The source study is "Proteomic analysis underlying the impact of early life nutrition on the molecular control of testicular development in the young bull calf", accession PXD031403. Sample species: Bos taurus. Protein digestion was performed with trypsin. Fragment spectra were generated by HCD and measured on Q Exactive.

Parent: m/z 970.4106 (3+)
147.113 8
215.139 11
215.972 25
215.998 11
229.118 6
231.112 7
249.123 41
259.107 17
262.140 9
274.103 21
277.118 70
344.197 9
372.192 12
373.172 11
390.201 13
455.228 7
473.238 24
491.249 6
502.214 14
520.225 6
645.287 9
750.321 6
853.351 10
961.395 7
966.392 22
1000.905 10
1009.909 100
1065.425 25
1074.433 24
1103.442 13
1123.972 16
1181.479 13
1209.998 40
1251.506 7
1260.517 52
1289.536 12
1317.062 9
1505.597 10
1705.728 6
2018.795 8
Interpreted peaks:
* 147.113 = y1 +K
* 262.140 = y2 +D
* 520.225 = y4 +EE
* 750.321 = y6 +TE
* 966.392 = y8 +SE
* 1103.442 = y9 +H
* 1289.536 = y10 +W
* 1505.597 = y12 +SE
* 853.351 = y14^2 +AE
* 961.395 = y16^2 +TD
* 2018.795 = y17 +P
* 1009.909 = y17^2
* 1074.433 = y18^2 +E
* 1123.972 = y19^2 +V
* 1181.479 = y20^2 +D
* 1209.998 = y21^2 +G
* 1260.517 = y22^2 +T
* 1317.062 = y23^2 +I
* 277.118 = b2 +EF
* 390.201 = b3 +I
* 491.249 = b4 +T
* 373.172 = y3-H2O
* 502.214 = y4-H2O
* 1000.905 = y17-H2O^2
* 1065.425 = y18-H2O^2
* 1251.506 = y22-H2O^2
* 259.107 = b2-H2O
* 372.192 = b3-H2O
* 473.238 = b4-H2O
* 645.287 = b6-H2O
* 249.123 = a2
* 215.139 = IT internal
* 229.118 = VE internal
* 274.103 = TGD internal
Candidate: EFITGDVEPTDAESEWHSETEEEDK
ID confidence: 0.99
Alternative assignments: nothing close
Mods: none; Chemical formula: C123H177N29O53; Calculated monoisotopic mass: 2908.2047 Da; Precursor error: +1.8 ppm; Explained intensity: 91%; Bond coverage: 17 of 24; From protein: Nucleosome assembly protein 1-like 4 (NAP1L4, Q2TA40); Measured neutral mass: 2908.210 Da